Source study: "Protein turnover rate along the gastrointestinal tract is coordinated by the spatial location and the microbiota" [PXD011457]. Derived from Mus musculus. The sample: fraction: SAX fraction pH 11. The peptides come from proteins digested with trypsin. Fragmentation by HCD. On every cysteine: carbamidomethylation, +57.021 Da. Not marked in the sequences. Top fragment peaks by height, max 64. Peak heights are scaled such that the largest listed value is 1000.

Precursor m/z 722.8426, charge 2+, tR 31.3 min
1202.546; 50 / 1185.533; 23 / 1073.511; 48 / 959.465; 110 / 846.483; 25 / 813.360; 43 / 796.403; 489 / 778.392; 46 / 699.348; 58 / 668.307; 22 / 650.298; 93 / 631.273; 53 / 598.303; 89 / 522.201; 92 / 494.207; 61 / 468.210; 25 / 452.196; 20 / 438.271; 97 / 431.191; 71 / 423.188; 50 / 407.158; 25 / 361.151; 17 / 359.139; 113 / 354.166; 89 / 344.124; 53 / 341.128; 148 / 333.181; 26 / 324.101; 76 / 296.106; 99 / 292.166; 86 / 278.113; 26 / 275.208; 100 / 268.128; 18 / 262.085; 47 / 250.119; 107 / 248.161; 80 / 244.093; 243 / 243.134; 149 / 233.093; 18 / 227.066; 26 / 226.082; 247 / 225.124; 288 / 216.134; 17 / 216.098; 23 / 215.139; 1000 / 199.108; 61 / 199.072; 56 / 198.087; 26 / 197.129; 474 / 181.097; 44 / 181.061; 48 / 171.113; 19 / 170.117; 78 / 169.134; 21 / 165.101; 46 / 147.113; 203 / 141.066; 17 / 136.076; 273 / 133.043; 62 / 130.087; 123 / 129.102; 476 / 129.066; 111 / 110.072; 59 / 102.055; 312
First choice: EIENYPTCYKK - 0.99
Calculated monoisotopic mass: 1443.6704 Da | Precursor error: +0.2 ppm | Cleavages seen: 9 of 10 | Taxon: Mus musculus | Stretches of unproven order: E1-I2
Fragment annotation: y1 (147.113); y2 (275.208); y3 (438.271); y4 (598.303); y5 (699.348); y6 (796.403); y7 (959.465); y8 (1073.511); y9 (1202.546); b2 (243.134); y1-H2O (129.102); y1-NH3 (130.087); y6-H2O (778.392); y9-NH3 (1185.533); b2-H2O (225.124); b3-H2O (354.166); b4-H2O (468.210); b5-H2O (631.273); a1 (102.055); a2 (215.139); PT-CO internal (171.113); PT-H2O internal (181.097); PT internal (199.108); EN-CO internal (216.098); EN-H2O internal (226.082); EN internal (244.093); NY-CO internal (250.119); TC internal (262.085); NY internal (278.113); YK internal (292.166); CY-CO internal (296.106); CY internal (324.101); PTC-H2O internal (341.128); PTC internal (359.139); ENY internal (407.158); CYK internal (452.196); YPTC internal (522.201); PTCYK internal (650.298); immonium C(cam) (133.043); immonium Y (136.076)